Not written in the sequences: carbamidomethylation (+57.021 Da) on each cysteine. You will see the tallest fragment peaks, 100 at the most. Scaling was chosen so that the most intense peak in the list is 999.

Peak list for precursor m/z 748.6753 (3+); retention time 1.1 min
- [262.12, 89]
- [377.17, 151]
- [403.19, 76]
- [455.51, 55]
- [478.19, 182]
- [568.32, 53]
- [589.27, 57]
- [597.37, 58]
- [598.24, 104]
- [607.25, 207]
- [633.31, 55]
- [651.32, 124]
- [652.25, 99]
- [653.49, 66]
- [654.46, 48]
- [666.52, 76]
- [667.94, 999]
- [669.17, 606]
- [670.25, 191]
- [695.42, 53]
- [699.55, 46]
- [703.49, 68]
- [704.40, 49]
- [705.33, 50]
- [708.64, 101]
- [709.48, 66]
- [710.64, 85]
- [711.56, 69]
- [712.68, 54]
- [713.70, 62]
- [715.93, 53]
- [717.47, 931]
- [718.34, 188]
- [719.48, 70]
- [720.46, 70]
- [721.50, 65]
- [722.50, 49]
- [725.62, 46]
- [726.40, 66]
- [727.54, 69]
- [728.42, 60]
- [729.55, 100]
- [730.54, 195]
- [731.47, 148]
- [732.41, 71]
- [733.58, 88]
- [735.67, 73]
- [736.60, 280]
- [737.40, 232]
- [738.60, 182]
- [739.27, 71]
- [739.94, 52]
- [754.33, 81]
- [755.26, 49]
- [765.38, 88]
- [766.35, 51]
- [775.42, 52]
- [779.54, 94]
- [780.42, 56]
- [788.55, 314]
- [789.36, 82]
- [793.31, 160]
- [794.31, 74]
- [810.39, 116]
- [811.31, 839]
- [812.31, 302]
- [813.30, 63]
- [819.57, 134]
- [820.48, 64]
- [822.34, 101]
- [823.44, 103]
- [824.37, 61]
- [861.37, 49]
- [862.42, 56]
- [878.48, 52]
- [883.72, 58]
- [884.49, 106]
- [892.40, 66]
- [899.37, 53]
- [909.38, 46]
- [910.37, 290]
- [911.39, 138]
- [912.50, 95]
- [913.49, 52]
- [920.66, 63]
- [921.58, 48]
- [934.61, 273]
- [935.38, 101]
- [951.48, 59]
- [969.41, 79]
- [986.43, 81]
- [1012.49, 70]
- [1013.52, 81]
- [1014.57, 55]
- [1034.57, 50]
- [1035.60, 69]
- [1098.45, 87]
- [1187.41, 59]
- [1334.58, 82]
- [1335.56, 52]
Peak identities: 262.12 y2 +SR; 377.17 y3 +N(deam); 478.19 y4 +T; 607.25 y5 +E; 754.33 y6 +F; 811.31 y7 +G; 910.37 y8 +V; 739.94 y13 2+; 788.55 y14 2+ +P; 598.24 b6; 823.44 b9 +APG; 986.43 b10 +Y; 1187.41 b12 +SN; 1334.58 b13 +F; 667.94 b13 2+; 717.47 b14 2+ +V; 819.57 b16 2+ +GF; 934.61 b18 2+ +ET; 589.27 y5-H2O; 793.31 y7-H2O; 892.40 y8-H2O; 779.54 y14-H2O 2+; 651.32 b7-H2O; 969.41 b10-NH3; 810.39 b16-H2O 2+; 755.26 y6 isotope; 812.31 y7 isotope; 824.37 b9 isotope; 911.39 y8 isotope; 1335.56 b13 isotope
Peptide: TPDVNAAPGYSNFVGFETN(deam)SR
Estimated probability: 0.98
Next best: none found
Modified residues: deamidation on N19; Chemical formula: C98H142N26O35; Calculated mass: 2243.0131 Da; Precursor error: -4.0 ppm; Share of listed intensity explained: 51%; Backbone bonds with an ion: 13 of 20; Observed mass: 2243.004 Da

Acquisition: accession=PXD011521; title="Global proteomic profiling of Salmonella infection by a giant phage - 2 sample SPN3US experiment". Enzyme used for proteolysis: trypsin. The experiment used LTQ Orbitrap Velos as its mass spectrometer. Expect fragment mass errors of up to 0.5 m/z.